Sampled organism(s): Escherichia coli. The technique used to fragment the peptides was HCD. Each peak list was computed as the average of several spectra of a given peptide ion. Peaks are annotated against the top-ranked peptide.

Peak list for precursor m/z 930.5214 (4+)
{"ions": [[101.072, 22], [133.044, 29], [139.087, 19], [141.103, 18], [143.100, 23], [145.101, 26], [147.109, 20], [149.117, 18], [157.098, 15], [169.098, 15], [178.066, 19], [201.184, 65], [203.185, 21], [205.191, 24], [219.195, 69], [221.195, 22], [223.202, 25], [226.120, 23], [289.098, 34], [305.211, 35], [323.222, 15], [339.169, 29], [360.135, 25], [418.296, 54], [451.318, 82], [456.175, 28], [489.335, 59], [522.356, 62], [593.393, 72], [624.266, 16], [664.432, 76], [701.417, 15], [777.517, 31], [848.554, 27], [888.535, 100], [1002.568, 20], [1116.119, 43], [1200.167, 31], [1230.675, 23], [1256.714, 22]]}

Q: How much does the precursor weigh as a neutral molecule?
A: The calculation (m/z − 1.00728) × 4 returns 3718.056 Da.

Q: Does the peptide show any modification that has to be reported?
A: Yes, this peptide carries an iTRAQ 8-plex tag on the N-terminus, an iTRAQ 8-plex tag on K11, carbamidomethylation on C20 and an iTRAQ 8-plex tag on K28.

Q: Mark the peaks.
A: [(451.32, "y1 +K(itraq8)"), (522.36, "y2 +A"), (593.39, "y3 +A"), (664.43, "y4 +A"), (777.52, "y5 +L"), (848.55, "y6 +A"), (418.30, "b1 +(itraq8)-L"), (489.34, "b2 +A"), (701.42, "b4 +PD"), (1002.57, "b7 +GML"), (1230.68, "b9 +LD"), (888.54, "b11²⁺ +IK(itraq8)"), (1116.12, "b16²⁺"), (1200.17, "b18²⁺ +PA"), (1256.71, "b19²⁺ +L"), (141.10, "internal AP-CO"), (169.10, "internal AP"), (289.10, "internal C(cam)Q"), (360.14, "internal C(cam)QA"), (456.18, "internal PEGGD"), (101.07, "imm Q"), (133.04, "imm C(cam)"), (305.21, "cleaved tag")]

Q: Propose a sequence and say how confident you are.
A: {"(itraq8)-LAPDGMLLDIK(itraq8)PEGGDPALC(cam)QAALAAAK(itraq8)": "99%"}

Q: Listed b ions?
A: b1, b2, b4, b7, b9, b11, b16, b18 and b19.